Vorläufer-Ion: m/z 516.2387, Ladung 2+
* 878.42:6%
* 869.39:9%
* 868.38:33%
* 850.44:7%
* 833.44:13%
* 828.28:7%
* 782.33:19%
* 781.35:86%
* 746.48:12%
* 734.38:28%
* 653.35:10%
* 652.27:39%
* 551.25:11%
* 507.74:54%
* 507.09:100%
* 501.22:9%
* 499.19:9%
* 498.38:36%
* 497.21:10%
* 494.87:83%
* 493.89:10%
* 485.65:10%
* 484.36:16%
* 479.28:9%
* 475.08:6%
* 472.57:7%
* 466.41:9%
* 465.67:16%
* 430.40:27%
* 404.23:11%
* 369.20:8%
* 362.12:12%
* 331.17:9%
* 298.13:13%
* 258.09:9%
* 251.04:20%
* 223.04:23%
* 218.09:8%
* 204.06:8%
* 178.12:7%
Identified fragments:
- 204.06: y2 +GK
- 404.23: y4 +SL
- 551.25: y5 +M[+15.9949]
- 652.27: y6 +T
- 781.35: y7 +E
- 868.38: y8 +S
- 251.04: b2 +YS
- 828.28: b7
- 850.44: y8-H2O
- 362.12: b3-H2O
- 223.04: a2
- 507.09: parent-H2O²⁺
- 653.35: y6 M+1
- 782.33: y7 M+1
- 869.39: y8 M+1
Best candidate: YSETM[+15.9949]SLGK (prob. 99%)
PTMs: oxidation on M5; Formula: C43H70N10O17S; Calculated mass: 1030.4641 Da; Share of listed intensity explained: 48%; Protein's organism: Mycobacterium tuberculosis

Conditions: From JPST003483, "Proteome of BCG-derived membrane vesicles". Organism: Mycobacterium tuberculosis variant bovis BCG. The sample: strain: BCG; material: membrane vesicles; extract: SDS-PAGE in-gel tryptic digest. Peptides were generated by digestion with trypsin. The instrument in this experiment was LTQ Orbitrap Velos Pro. Low-resolution MS/MS; allow 0.5 m/z on fragment masses.